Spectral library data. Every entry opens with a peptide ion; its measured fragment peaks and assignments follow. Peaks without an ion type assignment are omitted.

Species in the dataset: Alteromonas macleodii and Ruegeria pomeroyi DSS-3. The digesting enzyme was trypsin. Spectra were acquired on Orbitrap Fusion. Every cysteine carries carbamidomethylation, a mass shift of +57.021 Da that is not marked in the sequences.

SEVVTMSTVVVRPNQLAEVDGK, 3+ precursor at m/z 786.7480
(171.149,11) internal VV-CO
(186.123,4) y_2-H2O
(189.087,32) a_2
(199.144,6) internal VV
(201.087,4) internal AE
(201.123,8) internal VT
(204.134,35) y_2
(205.100,5) internal TM-CO
(217.081,100) b_2
(233.095,4) internal TM
(282.180,4) internal VVT-H2O
(288.155,6) a_3
(298.139,4) b_3-H2O
(300.191,5) internal VVT
(316.150,56) b_3
(319.161,22) y_3
(387.224,4) a_4
(415.221,5) b_4
(418.230,12) y_4
(498.256,4) b_5-H2O
(516.264,4) b_5
(547.272,7) y_5
(618.309,6) y_6
(663.357,4) y_12²⁺
(712.896,6) y_13²⁺
(713.402,7) y_13²⁺+i
(762.429,7) y_14²⁺
(812.953,8) y_15²⁺
(856.469,19) y_16²⁺
(921.990,16) y_17²⁺
(963.502,4) y_18-H2O²⁺
(972.512,30) y_18²⁺
(1022.048,17) y_19²⁺
(1070.547,5) y_10
(1071.571,8) y_20²⁺
(1226.644,4) y_11
(1325.715,4) y_12
(1424.796,5) y_13
Reliability: 99%

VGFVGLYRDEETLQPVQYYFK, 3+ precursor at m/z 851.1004
(157.097,9) b_2
(294.181,17) y_2
(304.165,52) b_3
(325.187,41) internal QPV
(457.245,18) y_3
(472.748,13) y_7²⁺
(488.248,15) internal PVQY
(620.307,22) y_4
(651.313,12) internal PVQYY
(731.343,8) y_5-NH3
(748.365,18) y_5
(847.431,11) y_6
(944.487,100) y_7
(1055.521,23) y_8-NH3
(1072.542,8) y_8
(1075.033,15) y_17²⁺
(1075.533,24) y_17²⁺+i
(1124.559,7) y_18²⁺
(1265.624,18) b_11
(1348.650,10) b_12-H2O
(1366.660,15) b_12
(1451.747,12) a_13
(1479.743,16) b_13
(1607.806,12) b_14
Reliability: 99%

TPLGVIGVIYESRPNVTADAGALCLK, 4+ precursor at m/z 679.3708
(157.133,18) internal AL-CO
(159.076,21) internal AD-CO
(171.113,22) a_2
(173.092,22) internal TA
(183.149,22) internal PL-CO
(185.129,16) internal AL
(187.071,23) internal AD
(201.123,26) internal VT
(211.144,21) internal PL
(212.103,23) internal PN
(246.127,14) internal LC-CO
(260.197,27) y_2
(268.165,18) internal PLG
(274.121,17) internal LC
(311.171,15) internal PNV
(367.233,23) internal PLGV
(369.211,26) b_4
(420.228,49) y_3
(440.287,20) a_5
(450.271,16) b_5-H2O
(468.280,48) b_5
(533.312,38) y_4
(581.367,19) b_6
(604.349,28) y_5
(620.372,28) b_7-H2O
(638.388,36) b_7
(661.368,100) y_6
(709.456,19) a_8
(719.441,17) b_8-H2O
(732.405,37) y_7
(737.453,70) b_8
(786.908,16) y_15²⁺
(847.440,84) y_8
(850.553,27) b_9
(918.466,33) y_9
(932.962,36) y_17²⁺
(933.466,49) y_17²⁺+i
Reliability: 99%

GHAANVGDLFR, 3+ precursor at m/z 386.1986
(158.092,18) y_1-NH3
(167.093,7) a_2
(175.119,100) y_1
(195.088,55) b_2
(201.123,35) internal DL-CO
(229.118,6) internal DL
(248.114,5) b_3-H2O
(266.125,36) b_3
(286.139,6) internal GDL
(305.159,20) y_2-NH3
(322.187,56) y_2
(337.162,17) b_4
(434.180,5) b_5-NH3
(435.271,71) y_3
(451.204,65) b_5
(550.298,38) y_4
(607.320,53) y_5
Reliability: 99%